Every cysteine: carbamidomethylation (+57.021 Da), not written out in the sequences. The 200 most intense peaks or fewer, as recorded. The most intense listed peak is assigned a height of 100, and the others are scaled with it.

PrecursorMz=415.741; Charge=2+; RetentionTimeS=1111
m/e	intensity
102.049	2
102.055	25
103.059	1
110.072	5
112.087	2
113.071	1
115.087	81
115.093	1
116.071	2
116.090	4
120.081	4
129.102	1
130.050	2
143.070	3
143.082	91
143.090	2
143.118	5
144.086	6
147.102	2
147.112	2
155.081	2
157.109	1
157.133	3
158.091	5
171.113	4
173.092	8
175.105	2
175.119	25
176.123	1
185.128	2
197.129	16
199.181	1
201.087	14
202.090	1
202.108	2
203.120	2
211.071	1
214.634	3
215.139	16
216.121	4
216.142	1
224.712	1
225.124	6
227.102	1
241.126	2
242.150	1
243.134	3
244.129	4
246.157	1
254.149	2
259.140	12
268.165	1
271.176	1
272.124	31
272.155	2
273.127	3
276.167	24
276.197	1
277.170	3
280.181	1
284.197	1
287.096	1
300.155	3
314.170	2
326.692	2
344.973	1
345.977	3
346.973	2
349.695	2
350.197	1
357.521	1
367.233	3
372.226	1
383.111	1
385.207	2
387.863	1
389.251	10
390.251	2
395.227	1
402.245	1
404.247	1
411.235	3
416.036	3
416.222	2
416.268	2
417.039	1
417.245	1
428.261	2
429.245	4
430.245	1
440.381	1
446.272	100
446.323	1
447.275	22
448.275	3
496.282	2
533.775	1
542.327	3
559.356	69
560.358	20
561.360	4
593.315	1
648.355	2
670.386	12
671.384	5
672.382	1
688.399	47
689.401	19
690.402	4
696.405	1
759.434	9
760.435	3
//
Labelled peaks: y1 +R at 175.119, y2 +T at 276.167, y3 +L at 389.251, y4 +G at 446.272, y5 +L at 559.356, y5^2+ at 280.181, y6 +E at 688.399, y7 +A at 759.434, b2 +AA at 143.082, b3 +E at 272.124, b4 +L at 385.207, y1-H2O at 157.109, y1-NH3 at 158.091, y2-NH3 at 259.140, y3-NH3 at 372.226, y4-H2O at 428.261, y4-NH3 at 429.245, y4-H2O^2+ at 214.634, y5-NH3 at 542.327, y5-H2O^2+ at 271.176, y6-H2O at 670.386, a2 at 115.087, a3 at 244.129, internal LG-CO at 143.118, internal LG at 171.113, internal AE-CO at 173.092, internal LT-H2O at 197.129, internal AE at 201.087, internal LT at 215.139, internal EL-H2O at 225.124, internal EL at 243.134, internal LGL at 284.197, internal ELG at 300.155, internal AEL at 314.170, imm E at 102.055, imm R-NH3 at 112.087, imm E isotope at 103.059, a2 isotope at 116.090, b2 isotope at 144.086, y1 isotope at 176.123, internal AE isotope at 202.090, internal LT isotope at 216.142, b3 isotope at 273.127, y2 isotope at 277.170, y3 isotope at 390.251, y4-NH3 isotope at 430.245, y4 isotope at 447.275, y4 2nd isotope at 448.275, y5 isotope at 560.358, y5 2nd isotope at 561.360, y6-H2O isotope at 671.384, y6-H2O 2nd isotope at 672.382, y6 isotope at 689.401, y6 2nd isotope at 690.402, y7 isotope at 760.435
What it could be:
#1 AAELGLTR, 0.99
PTMs: none
Molecular formula: C35H63N11O12
Share of listed intensity explained: 88%
Cleavages seen: 7 of 7
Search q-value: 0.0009
Observed mass: 829.467 Da
Order not fixed by the main ion series: none

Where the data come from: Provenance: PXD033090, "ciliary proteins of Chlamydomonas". Sampled organism(s): Chlamydomonas reinhardtii. Recorded for this sample: strain: 21gr (CC-1690, mt+); genotype: wild type; material: cilia. Protease for the digest: trypsin. Instrument: Q Exactive HF, HCD.